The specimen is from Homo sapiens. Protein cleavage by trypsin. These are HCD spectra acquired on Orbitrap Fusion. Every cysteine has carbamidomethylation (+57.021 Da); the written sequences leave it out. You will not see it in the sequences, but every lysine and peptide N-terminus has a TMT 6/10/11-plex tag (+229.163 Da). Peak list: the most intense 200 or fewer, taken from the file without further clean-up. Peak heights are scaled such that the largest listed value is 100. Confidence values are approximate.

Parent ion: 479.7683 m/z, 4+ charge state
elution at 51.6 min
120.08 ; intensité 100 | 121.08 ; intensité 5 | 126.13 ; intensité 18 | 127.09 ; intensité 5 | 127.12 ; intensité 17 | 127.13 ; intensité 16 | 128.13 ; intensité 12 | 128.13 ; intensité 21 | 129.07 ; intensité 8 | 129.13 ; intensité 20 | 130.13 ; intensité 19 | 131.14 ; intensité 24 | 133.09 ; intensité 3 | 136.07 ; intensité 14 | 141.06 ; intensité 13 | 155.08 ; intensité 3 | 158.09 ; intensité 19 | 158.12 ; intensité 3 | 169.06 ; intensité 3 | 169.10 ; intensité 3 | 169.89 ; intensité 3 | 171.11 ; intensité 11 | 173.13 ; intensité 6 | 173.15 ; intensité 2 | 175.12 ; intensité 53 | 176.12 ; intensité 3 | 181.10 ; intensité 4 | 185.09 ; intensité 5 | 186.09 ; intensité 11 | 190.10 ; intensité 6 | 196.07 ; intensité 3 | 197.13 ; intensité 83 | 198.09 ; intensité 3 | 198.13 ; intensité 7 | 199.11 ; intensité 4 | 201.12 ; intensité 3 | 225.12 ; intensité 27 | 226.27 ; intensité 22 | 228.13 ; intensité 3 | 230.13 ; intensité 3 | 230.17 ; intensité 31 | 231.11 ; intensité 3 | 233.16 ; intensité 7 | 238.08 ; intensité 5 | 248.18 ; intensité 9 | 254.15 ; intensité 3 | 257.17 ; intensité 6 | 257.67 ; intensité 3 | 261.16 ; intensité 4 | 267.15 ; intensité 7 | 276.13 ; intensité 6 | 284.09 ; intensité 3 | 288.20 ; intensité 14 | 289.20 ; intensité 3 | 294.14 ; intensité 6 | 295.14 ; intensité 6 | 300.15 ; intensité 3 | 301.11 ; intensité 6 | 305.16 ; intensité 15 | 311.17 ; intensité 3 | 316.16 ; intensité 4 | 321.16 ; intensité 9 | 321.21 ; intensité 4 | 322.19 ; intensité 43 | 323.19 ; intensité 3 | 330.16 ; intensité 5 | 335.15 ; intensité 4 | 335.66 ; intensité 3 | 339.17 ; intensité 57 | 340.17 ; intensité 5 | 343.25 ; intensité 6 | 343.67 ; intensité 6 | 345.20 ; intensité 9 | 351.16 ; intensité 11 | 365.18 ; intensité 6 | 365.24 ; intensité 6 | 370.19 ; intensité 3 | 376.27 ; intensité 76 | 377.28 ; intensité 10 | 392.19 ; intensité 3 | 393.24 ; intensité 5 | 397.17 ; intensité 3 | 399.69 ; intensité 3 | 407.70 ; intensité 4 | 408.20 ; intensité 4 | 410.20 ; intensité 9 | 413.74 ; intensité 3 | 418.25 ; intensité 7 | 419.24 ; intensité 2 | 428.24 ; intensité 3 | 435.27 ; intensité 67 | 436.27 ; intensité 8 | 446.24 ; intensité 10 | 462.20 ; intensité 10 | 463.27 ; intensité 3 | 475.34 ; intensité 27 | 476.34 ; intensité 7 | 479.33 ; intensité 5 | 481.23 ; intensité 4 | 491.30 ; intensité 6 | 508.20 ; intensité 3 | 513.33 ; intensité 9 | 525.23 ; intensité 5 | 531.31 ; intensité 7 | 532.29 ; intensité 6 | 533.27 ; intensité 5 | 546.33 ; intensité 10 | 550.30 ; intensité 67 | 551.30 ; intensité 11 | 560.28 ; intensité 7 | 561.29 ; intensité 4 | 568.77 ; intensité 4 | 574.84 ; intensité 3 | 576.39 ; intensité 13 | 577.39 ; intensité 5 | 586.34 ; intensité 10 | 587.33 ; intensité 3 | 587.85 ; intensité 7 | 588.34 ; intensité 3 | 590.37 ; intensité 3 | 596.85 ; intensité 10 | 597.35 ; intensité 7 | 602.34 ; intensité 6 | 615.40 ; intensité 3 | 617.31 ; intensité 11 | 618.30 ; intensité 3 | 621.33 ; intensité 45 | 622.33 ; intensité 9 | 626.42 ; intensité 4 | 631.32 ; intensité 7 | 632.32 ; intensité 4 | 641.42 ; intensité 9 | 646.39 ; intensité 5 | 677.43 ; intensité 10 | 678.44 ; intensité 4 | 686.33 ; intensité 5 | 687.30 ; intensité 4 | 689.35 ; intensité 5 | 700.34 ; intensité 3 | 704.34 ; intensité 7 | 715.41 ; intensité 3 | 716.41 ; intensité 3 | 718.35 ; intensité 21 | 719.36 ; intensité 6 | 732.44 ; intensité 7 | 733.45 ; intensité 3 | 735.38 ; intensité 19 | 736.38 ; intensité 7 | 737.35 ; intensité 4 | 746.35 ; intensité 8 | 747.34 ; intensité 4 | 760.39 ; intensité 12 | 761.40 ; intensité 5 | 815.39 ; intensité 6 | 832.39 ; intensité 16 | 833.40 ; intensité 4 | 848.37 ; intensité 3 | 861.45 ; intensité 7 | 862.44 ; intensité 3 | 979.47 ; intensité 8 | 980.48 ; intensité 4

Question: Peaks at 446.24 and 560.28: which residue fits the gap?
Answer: With a residue mass of 114.04, asparagine (N) matches the gap of 114.04.

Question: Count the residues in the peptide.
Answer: 13 amino acid residues.

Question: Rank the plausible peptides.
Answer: DTNGSQFFITTVK (0.99)

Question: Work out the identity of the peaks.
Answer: immonium F at 120.08, immonium F isotope at 121.08, tag reporter at 126.13, tag reporter at 127.12, tag reporter at 127.13, tag reporter at 128.13, tag reporter at 128.13, tag reporter at 129.13, tag reporter at 130.13, tag reporter at 131.14, cleaved tag at 230.17, b1 at 345.20, y1 at 376.27, y1 isotope at 377.28, a2 at 418.25, b2-H2O at 428.24, b2 at 446.24, y2 at 475.34, y2 isotope at 476.34, a3 at 532.29, b3 at 560.28, b3 isotope at 561.29, y3 at 576.39, y3 isotope at 577.39, b4 at 617.31, b4 isotope at 618.30, y4 at 677.43, y4 isotope at 678.44, b5-H2O at 686.33, b5 at 704.34, b6 at 832.39, b6 isotope at 833.40, b7 at 979.47, b7 isotope at 980.48

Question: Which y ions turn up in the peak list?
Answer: y1, y2, y3 and y4.